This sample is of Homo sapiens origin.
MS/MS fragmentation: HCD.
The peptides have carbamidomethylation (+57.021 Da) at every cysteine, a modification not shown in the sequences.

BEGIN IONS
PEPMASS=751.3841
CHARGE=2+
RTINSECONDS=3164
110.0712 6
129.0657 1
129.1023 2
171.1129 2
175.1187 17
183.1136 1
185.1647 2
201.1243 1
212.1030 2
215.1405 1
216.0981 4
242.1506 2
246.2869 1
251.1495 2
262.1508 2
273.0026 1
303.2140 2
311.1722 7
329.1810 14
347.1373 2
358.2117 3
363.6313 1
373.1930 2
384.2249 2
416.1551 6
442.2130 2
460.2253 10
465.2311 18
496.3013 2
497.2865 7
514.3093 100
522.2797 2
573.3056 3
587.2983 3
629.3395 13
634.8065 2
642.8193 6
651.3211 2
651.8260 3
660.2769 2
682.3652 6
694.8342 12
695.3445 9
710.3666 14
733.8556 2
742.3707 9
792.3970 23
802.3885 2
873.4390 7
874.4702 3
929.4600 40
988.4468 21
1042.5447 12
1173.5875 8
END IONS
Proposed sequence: LSQMLHYDPNKR
Match probability: 99%
Close rivals: n/a
Modified residues: none
Molecular formula: C65H104N20O19S
Mass error: +1.9 ppm
Explained intensity: 89%
Cleavages seen: 10 of 11
Species: Homo sapiens
Stretches of unproven order: P9-N10
Annotation: 514.3093 [y4+]; 929.4600 [y7+]; 792.3970 [y6+]; 988.4468 [b8+]; 465.2311 [y7++]; 175.1187 [y1+]; 329.1810 [b3+]; 710.3666 [b6+]; 629.3395 [y5+]; 694.8342 [y11++]; 1042.5447 [y8+]; 460.2253 [b4+]; 742.3707 [precursor-H2O++]; 1173.5875 [y9+]; 497.2865 [y4-NH3+]; 873.4390 [b7+]; 311.1722 [b3-H2O+]; 416.1551 [internal HYD]; 642.8193 [y10-NH3++]; 110.0712 [imm. H]; 216.0981 [internal SQ]; 587.2983 [y9++]; 573.3056 [b5+]; 651.8260 [y10++ M+1]; 251.1495 [internal LH]; 347.1373 [internal SQM]; 651.3211 [y10++]; 212.1030 [internal PN]; 373.1930 [internal QML]; 496.3013 [y4-H2O+]; 303.2140 [y2+]; 442.2130 [b4-H2O+]; 201.1243 [b2+]; 183.1136 [b2-H2O+]